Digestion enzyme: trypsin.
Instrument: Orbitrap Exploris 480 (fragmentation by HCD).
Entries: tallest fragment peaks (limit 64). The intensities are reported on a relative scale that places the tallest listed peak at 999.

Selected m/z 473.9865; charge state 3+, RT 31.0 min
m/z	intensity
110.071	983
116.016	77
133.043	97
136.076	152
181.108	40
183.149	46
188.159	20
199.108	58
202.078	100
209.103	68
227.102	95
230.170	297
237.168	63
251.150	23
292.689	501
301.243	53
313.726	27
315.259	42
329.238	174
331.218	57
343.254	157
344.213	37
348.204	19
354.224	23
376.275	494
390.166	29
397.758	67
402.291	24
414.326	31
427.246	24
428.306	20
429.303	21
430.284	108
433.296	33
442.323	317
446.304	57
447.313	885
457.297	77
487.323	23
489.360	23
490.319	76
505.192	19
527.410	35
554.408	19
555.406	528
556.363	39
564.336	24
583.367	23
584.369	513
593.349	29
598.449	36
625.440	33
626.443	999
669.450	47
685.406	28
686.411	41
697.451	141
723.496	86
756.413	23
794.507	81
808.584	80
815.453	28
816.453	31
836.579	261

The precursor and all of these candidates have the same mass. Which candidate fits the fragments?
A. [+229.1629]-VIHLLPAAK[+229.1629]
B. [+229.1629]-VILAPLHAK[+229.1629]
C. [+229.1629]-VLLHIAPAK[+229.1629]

B, which is [+229.1629]-VILAPLHAK[+229.1629]. The b and y ions that match come to 5 for A, 14 for B and 6 for C.

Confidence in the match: 99%
Explained peaks:
110.071 → imm H
181.108 → internal HA-CO
209.103 → internal HA
230.170 → cleaved tag
251.150 → internal LH
292.689 → y3²⁺
301.243 → a1
329.238 → b1
348.204 → internal PLH
376.275 → y1
397.758 → y5²⁺
414.326 → a2
429.303 → y2-H2O
430.284 → y2-NH3
442.323 → b2
447.313 → y2
487.323 → b7²⁺
527.410 → a3
555.406 → b3
584.369 → y3
598.449 → a4
626.443 → b4
697.451 → y4
723.496 → b5
794.507 → y5
808.584 → a6
836.579 → b6